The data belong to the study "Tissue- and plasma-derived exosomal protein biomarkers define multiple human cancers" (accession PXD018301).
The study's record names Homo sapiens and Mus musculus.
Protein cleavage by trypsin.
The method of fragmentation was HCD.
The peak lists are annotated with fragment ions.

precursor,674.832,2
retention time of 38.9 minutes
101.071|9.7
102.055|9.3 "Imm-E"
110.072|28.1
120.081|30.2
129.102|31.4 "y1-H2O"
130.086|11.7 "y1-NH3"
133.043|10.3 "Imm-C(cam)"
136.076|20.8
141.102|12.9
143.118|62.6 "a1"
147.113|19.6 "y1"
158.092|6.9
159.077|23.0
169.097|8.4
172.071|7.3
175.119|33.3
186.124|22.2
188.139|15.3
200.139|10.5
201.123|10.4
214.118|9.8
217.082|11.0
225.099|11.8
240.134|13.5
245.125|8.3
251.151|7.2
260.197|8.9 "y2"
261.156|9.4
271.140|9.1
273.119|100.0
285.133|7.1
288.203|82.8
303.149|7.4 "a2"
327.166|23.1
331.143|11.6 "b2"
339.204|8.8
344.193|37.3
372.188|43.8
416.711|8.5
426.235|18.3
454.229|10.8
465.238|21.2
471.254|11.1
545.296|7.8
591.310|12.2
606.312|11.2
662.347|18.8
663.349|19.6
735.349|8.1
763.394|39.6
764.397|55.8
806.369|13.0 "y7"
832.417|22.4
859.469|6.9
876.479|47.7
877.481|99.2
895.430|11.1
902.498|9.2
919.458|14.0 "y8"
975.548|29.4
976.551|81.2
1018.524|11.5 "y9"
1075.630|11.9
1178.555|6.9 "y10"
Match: [+57.0215]-LC[+57.0215]VIAEC[+57.0215]GELK
Confidence: toss-up, 40%
Other contenders: n/a
Precursor neutral mass: 1347.649 Da